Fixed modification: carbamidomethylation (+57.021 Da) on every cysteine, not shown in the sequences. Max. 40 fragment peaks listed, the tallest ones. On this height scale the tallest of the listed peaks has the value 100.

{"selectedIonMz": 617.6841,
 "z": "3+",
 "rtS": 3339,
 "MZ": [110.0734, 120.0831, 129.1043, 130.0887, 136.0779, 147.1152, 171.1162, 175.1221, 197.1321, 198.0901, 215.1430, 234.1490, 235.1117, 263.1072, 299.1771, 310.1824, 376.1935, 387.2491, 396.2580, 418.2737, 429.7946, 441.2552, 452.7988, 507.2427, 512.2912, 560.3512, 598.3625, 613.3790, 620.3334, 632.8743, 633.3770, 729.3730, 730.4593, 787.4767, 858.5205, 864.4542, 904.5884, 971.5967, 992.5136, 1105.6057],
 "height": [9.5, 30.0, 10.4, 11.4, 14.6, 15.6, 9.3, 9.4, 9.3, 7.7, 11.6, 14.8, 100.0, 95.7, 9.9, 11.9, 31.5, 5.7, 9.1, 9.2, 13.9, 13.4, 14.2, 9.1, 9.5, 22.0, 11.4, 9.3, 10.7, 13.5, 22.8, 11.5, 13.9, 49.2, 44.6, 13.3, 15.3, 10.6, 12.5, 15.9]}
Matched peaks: 147.12 (y_1+); 234.15 (y_2+); 418.27 (y_4+); 560.35 (y_6+); 730.46 (y_8+); 787.48 (y_9+); 858.52 (y_10+); 971.60 (y_11+); 129.10 (y_1-H2O+); 130.09 (y_1-NH3+); 299.18 (int LAGG); 376.19 (int DFL); 120.08 (immonium F)
Putative peptide: AISFAKDFLAGGIAAAISK [0.90]
PTMs: none
Theoretical neutral mass: 1850.0302 Da
Precursor mass error: +0.2 ppm
Bonds covered: 8 of 18
Protein: ADP/ATP translocase 3 (SLC25A6, P12236)
Organism: Homo sapiens
Neutral mass: 1850.030 Da

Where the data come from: Source species: Homo sapiens. Fragmented using HCD.